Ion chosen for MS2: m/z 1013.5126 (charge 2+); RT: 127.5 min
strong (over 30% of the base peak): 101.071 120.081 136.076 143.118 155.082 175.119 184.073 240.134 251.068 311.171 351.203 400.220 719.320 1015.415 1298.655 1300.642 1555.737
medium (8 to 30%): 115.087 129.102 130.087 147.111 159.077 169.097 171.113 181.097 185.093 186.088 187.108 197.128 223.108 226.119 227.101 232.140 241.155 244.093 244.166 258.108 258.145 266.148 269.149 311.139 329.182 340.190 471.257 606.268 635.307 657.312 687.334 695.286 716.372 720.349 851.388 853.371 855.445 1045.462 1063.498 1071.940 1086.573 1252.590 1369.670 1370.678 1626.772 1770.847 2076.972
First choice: (cam)-LSAAAGEAPDEQLEELLGR
Match confidence: good, 90%
Modifications: carbamidomethylation on the N-terminus
Mass error: +4.5 ppm
Intensity explained: 40%
Bonds covered: 10 of 18
Protein match: Uncharacterized protein (D9Q98_009013, A0A9D4YTR0)
Position in protein: 86-104
Taxon: Chlorella vulgaris
Interpreted peaks:
143.118	a1
1298.655	y11
311.171	b3-H2O
400.220	b4
175.119	y1
1555.737	y14
240.134	b2-H2O
101.071	Imm-Q
1370.678	y12 isotope
258.145	b2
471.257	b5
232.140	y2
1369.670	y12
329.182	b3
258.108	int AGE
1626.772	y15
171.113	b1
1086.573	y9
657.312	b7

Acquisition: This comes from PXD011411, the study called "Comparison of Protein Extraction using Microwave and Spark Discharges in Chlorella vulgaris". The sample material stems from Chlorella vulgaris. Sample details: material: whole cells; treatment: spark discharge; extract: pellet; time: directly processed. Digestion was done with trypsin. How were the spectra acquired? On Q Exactive, using HCD.